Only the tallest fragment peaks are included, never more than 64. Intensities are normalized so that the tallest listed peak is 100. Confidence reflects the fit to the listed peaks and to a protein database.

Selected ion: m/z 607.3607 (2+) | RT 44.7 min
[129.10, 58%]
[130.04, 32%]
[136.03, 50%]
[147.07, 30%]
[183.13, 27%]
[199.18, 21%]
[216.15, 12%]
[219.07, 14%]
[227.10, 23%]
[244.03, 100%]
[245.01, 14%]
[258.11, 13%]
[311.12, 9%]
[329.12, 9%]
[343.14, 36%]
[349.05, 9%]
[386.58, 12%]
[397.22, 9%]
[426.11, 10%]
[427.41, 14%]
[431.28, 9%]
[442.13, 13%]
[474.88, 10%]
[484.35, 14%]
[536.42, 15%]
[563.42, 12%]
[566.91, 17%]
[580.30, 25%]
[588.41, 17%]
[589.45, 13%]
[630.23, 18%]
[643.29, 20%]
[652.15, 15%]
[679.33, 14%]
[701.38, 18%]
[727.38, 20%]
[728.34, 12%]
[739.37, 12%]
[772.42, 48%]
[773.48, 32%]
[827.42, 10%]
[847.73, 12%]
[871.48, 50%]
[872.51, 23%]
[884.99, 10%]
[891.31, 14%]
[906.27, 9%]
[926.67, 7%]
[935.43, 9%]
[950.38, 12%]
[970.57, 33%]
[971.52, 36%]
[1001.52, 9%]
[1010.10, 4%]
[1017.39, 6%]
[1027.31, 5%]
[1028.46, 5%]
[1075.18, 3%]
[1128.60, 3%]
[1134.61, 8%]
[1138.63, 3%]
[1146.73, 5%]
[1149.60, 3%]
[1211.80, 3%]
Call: DQVVALLEKAK
Reliability: 99%
Mods: none
Monoisotopic mass: 1212.7078 Da
Mass error: -0.8 ppm
Cleavages seen: 7 of 10
Order not shown by the fragments: D1-Q2, E8-A10
What each peak is: b2 = 244.03 | y1-H2O = 129.10 | y8 = 871.48 | y7 = 772.42 | b3 = 343.14 | y9 = 970.57 | y1 = 147.07 | b2-NH3 = 227.10 | y8 isotope = 872.51 | y6 = 701.38 | y5 = 588.41 | y8-H2O++ = 427.41 | b4 = 442.13 | a2 = 216.15 | b7 = 739.37 | y3-NH3 = 329.12

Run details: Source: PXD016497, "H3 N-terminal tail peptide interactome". The biological material was derived from Xenopus laevis. The study asks why the histone variant H3.3, and in particular its serine 31, is required for Xenopus gastrulation. Biotinylated H3.3 N-terminal tail peptides (wild type, S31A, phospho-mimic S31D) were used as baits in pull-downs from interphase or mitotic Xenopus egg extracts to identify proteins attracted or repelled by the S31 change. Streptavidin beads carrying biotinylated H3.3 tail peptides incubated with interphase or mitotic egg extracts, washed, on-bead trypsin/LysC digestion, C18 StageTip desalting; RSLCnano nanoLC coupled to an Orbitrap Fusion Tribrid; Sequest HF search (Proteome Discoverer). Proteolysis: trypsin. Frag. method: HCD. Fragments were measured at unit resolution, so match them within 0.5 m/z.